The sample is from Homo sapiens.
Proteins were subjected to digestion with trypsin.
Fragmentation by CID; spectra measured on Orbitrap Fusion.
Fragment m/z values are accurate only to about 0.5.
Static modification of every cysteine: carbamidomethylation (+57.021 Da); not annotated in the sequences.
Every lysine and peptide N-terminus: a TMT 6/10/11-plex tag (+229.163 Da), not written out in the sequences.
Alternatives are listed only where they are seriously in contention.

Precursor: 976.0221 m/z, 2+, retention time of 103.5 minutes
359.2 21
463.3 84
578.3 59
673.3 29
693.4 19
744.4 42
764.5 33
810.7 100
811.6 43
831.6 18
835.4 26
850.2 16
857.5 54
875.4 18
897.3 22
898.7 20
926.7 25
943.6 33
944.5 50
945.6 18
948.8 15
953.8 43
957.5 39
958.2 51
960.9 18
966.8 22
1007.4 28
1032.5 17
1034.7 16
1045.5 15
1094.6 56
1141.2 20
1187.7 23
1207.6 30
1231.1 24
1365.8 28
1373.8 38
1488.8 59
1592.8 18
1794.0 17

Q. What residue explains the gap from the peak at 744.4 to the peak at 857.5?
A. Here the gap is 113.1, a match for leucine or isoleucine (L/I) with its residue mass of 113.1.

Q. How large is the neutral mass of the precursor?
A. Mass (neutral) 1950.030 Da, computed as (m/z − 1.00728) × 2.

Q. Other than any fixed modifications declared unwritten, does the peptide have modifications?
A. None to report.

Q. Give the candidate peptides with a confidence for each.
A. EVQSALSTAAADDSK - very strong, 99%

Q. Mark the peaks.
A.
463.3  y2+
578.3  y3+
693.4  y4+
764.5  y5+
835.4  y6+
1007.4  y8+
1094.6  y9+
1207.6  y10+
1365.8  y12+
1592.8  y14+
359.2  b1+
673.3  b4+
744.4  b5+
857.5  b6+
944.5  b7+
1045.5  b8+
1187.7  b10+
1373.8  b12+
1488.8  b13+
966.8  parent-H2O++
945.6  b7+ isotope

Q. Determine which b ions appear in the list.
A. b1, b4, b5, b6, b7, b8, b10, b12 and b13.

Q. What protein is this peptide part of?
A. Chromodomain Y-like protein (CDYL, Q9Y232), residues 374 to 388.